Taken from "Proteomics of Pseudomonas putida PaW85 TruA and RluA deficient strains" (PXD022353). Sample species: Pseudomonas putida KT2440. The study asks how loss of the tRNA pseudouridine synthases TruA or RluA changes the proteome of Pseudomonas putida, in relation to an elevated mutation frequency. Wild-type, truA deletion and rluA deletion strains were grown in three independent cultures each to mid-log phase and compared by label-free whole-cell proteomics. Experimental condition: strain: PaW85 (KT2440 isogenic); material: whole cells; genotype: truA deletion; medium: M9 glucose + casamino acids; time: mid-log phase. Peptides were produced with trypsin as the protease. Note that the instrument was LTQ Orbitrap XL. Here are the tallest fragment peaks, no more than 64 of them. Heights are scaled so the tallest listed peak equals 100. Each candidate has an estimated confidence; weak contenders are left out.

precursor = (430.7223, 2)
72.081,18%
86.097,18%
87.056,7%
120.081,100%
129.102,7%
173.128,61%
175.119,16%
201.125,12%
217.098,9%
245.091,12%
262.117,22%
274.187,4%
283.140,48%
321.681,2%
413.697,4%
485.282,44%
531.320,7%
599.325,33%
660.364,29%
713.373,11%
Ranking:
1) FNNPNVR (confidence 0.99)
Modified residues: none
Molecular formula: C37H57N13O11
Mass error: -0.0 ppm
Backbone bonds with an ion: 5 of 6
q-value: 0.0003
Source protein: Iron-binding protein IscA (iscA, Q88PK6)
Precursor neutral mass: 859.430 Da
Ions assigned:
- 175.12: y1+
- 274.19: y2+
- 485.28: y4+
- 599.33: y5+
- 713.37: y6+
- 262.12: b2+
- 245.09: b2-NH3+
- 72.08: V immonium
- 87.06: N immonium
- 120.08: F immonium